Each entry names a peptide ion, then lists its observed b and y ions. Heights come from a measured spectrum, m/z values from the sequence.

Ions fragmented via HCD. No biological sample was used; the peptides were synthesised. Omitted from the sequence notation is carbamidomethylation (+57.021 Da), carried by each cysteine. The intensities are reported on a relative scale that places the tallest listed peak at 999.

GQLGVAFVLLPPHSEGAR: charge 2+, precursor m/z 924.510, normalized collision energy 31
175.119 30 y1
186.087 70 b2
299.171 40 b3
303.178 40 y3
356.193 50 b4
455.261 40 b5
519.252 10 y5
526.298 30 b6
673.367 50 b7
753.364 50 y7
772.435 30 b8
850.417 999 y8
885.519 50 b9
963.501 190 y9
998.603 10 b10
1076.585 260 y10
1175.653 130 y11
1322.722 120 y12
1393.759 110 y13
1549.849 10 y15

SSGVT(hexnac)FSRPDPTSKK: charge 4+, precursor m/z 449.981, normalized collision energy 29
147.113 250 y1
175.071 699 b2
232.093 380 b3
258.145 50 y7^3
275.208 100 y2
280.674 110 y5^2
331.161 150 b4
362.240 100 y3
463.287 40 y4
464.764 30 y8^2
508.280 220 y9^2
560.340 999 y5
581.814 609 y10^2
772.420 60 y7
1015.553 20 y9

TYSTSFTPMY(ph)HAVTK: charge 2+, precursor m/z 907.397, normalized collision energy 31
147.113 100 y1
248.160 130 y2
265.118 320 b2
347.229 30 y3
352.150 50 b3
418.266 50 y4
513.728 150 y8^2
555.325 100 y5
564.251 50 y9^2
775.341 90 y13^2
798.355 50 y6
929.395 30 y7
1026.448 999 y8
1127.495 350 y9
1274.564 180 y10
1361.596 140 y11
1549.676 50 y13

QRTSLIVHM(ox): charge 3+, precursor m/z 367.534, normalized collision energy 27
166.053 230 y1
258.136 140 y4^2
285.167 60 b2
303.112 829 y2
350.211 250 b6^2
402.181 999 y3
473.247 839 b4
515.265 689 y4
586.331 779 b5
628.349 70 y5

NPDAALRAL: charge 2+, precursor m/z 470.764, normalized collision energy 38
132.102 250 y1
203.139 60 y2
212.103 100 b2
327.130 50 b3
359.240 310 y3
413.743 60 y8^2
472.324 909 y4
543.361 619 y5
614.398 999 y6
729.425 899 y7
809.426 90 b8
826.478 80 y8

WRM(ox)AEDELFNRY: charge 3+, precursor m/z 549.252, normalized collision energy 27
182.081 50 y1
281.134 10 b4^2
300.150 80 y4^2
338.182 30 y2
343.188 10 b2
345.655 40 b5^2
356.692 60 y5^2
403.169 110 b6^2
452.225 320 y3
467.690 140 b7^2
490.223 20 b3
524.232 60 b8^2
543.249 10 y8^2
561.260 50 b4
599.294 999 y4
690.303 110 b5
712.378 270 y5
730.335 20 y11^2
732.838 20 b11^2
805.330 110 b6
841.420 60 y6
934.372 340 b7
956.447 60 y7
1047.456 70 b8

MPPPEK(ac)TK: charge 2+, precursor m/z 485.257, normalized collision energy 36
147.113 30 y1
229.101 70 b2
248.160 30 y2
322.684 90 y5^2
326.153 70 b3
371.211 380 y6^2
418.266 110 y3
419.737 170 y7^2
547.309 70 y4
644.361 509 y5
741.414 999 y6
838.467 110 y7

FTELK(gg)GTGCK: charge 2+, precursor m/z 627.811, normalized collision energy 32
147.113 90 y1
249.123 270 b2
307.143 90 y2
364.165 210 y3
378.166 200 b3
382.690 50 y6^2
439.232 110 y7^2
465.213 120 y4
491.250 60 b4
503.753 70 y8^2
522.234 999 y5
554.277 190 y9^2
733.388 80 b5
764.372 669 y6
790.409 10 b6
877.456 480 y7
891.457 20 b7
1006.499 599 y8
1107.546 170 y9